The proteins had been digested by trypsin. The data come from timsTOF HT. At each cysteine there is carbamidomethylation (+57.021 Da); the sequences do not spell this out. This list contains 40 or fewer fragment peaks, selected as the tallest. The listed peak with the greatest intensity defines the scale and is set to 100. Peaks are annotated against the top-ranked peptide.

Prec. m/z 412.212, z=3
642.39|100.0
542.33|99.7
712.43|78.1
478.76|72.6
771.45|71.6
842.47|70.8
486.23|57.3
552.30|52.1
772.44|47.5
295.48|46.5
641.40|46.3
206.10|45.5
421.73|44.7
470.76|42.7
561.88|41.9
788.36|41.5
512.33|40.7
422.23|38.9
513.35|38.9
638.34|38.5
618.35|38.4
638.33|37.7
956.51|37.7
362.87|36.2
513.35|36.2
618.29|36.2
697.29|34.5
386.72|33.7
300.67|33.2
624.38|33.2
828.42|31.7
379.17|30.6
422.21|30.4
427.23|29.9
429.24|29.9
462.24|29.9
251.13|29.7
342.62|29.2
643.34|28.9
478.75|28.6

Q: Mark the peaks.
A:
  513.35 y4
  642.39 y5 +E
  771.45 y6 +E
  842.47 y7 +A
  421.73 y7++
  956.51 y8 +N
  478.76 y8++
  552.30 y9++ +F
  624.38 y5-H2O
  251.13 a2
  486.23 internal AEER

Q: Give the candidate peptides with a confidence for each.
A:
1. MFNAEERLPK	99%

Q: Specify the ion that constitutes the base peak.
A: The identity of the m/z 642.39 peak is y5: the last 5 residues (ERLPK), charge 1+.

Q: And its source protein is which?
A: pyruvate, phosphate dikinase (NEF87_001511, A0ABY6HRP1), residues 568 to 577.

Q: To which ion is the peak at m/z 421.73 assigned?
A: The identity of the m/z 421.73 peak is y7++: the last 7 residues (AEERLPK), charge 2+.

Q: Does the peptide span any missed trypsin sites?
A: Missed cleavage count: 1; located after R7.